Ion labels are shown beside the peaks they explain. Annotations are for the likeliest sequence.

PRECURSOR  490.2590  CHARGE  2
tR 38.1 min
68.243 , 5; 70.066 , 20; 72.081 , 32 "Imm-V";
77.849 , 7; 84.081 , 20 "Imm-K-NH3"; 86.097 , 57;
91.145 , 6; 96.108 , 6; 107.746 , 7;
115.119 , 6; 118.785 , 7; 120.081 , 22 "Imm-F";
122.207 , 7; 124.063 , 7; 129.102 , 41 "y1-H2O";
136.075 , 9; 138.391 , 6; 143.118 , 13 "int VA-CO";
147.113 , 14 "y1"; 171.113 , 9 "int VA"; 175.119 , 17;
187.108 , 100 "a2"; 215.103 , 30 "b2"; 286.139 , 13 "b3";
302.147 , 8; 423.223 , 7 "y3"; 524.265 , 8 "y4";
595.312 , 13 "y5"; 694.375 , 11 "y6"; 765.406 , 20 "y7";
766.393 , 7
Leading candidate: DVAVATFEK
How sure: 99%
Other contenders: none close
PTMs: none
Molecular formula: C44H70N10O15
Calculated mass: 978.5022 Da
Mass error: +1.3 ppm
Matched intensity: 66%
Bond coverage: 6 of 8
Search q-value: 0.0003
Protein: Leukotriene A(4) hydrolase (ASPBRDRAFT_200201, A0A1L9U763)
Position in protein: 630-638
Measured neutral mass: 978.503 Da
Residues whose order the peaks leave open: D1-V2, F7-E8

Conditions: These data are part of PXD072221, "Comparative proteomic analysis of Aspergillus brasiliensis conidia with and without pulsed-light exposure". The sample derives from Aspergillus brasiliensis CBS 101740. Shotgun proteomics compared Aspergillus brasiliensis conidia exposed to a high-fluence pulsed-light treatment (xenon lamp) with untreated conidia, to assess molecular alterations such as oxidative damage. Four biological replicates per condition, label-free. Sample details: strain: CBS 101740; material: conidia; treatment: untreated control; dose: 0 J/cm2. Digestion was done with trypsin. Acquired on Q Exactive HF.